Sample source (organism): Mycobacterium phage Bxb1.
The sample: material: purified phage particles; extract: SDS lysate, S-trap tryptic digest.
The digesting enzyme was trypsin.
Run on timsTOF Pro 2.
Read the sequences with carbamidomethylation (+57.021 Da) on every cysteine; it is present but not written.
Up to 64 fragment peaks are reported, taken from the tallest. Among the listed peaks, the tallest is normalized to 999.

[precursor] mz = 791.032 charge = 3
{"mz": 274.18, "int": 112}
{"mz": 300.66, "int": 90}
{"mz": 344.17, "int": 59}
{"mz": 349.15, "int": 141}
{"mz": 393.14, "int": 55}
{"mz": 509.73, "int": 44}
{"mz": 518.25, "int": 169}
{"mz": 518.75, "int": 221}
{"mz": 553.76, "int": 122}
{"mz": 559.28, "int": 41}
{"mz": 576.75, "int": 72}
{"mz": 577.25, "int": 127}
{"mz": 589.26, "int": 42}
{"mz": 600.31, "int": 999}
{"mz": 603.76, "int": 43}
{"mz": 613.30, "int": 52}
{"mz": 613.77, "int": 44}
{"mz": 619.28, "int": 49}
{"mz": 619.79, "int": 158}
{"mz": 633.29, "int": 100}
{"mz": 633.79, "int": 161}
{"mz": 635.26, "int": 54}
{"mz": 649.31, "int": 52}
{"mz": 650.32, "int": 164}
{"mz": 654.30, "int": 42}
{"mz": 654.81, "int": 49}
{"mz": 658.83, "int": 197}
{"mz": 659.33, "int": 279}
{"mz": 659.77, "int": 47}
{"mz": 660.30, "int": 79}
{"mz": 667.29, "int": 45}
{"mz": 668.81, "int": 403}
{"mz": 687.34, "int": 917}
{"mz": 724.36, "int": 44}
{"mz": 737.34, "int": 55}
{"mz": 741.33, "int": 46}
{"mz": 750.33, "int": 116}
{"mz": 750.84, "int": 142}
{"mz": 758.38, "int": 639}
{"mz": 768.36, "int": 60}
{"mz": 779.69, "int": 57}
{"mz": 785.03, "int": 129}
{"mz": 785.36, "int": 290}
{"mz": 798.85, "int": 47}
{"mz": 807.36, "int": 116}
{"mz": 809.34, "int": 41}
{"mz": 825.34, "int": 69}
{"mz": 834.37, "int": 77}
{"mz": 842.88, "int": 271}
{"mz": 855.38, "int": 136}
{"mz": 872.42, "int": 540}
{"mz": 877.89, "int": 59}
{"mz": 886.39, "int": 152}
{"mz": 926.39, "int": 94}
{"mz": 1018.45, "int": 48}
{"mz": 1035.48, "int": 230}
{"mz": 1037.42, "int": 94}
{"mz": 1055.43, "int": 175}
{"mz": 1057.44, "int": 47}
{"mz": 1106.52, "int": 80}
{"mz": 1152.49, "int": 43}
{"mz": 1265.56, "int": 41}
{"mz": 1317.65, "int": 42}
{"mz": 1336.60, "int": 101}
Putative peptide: IGYGDEW(kyn)TEPIAYNASPNDVR
Confidence: 90%
Modified residues: oxidation to kynurenine on W7
Theoretical neutral mass: 2370.0764 Da
Neutral mass: 2370.074 Da
Residues the ladder does not order: I1-E6, P17-D19, V20-R21
Assignments: 600.31 = y5, 687.34 = y6, 758.38 = y7, 872.42 = y8, 785.36 = precursor-NH3 3+, 659.33 = y12 2+ isotope, 1035.48 = y9, 658.83 = y12 2+, 1055.43 = b9, 518.25 = y9 2+, 650.32 = y12-NH3 2+, 349.15 = int. AYN, 855.38 = y8-NH3, 785.03 = precursor-H2O 3+, 553.76 = y10 2+, 274.18 = y2, 1336.60 = b12, 926.39 = b8, 1037.42 = b9-H2O, 300.66 = y5 2+, 1106.52 = y10, 825.34 = b7, 344.17 = y6 2+, 635.26 = b6, 1018.45 = y9-NH3, 509.73 = y9-NH3 2+, 1152.49 = b10, 1265.56 = b11